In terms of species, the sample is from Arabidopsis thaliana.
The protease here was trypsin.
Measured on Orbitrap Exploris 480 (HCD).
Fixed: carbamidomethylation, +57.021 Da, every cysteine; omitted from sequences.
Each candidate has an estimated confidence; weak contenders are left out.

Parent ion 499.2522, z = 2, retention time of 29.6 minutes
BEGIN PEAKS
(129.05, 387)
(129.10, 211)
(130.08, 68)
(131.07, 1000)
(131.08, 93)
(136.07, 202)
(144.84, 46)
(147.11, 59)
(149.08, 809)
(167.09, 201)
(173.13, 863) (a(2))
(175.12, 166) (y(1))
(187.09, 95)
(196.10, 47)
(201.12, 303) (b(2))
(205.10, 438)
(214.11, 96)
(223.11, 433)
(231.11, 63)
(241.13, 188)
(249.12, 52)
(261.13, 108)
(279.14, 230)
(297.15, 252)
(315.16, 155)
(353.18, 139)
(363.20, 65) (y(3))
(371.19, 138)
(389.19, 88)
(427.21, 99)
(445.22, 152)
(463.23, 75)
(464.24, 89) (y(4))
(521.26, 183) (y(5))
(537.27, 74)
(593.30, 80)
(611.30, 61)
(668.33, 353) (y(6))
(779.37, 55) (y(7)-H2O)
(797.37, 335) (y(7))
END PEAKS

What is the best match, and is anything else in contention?
SLEFGTSTR (high)

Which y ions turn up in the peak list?
y1, y3, y4, y5, y6 and y7.

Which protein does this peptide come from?
Uncharacterized protein At4g26450 (At4g26450, P0CB21), residues 577 to 585 (not unique: other genes encoding it, 2).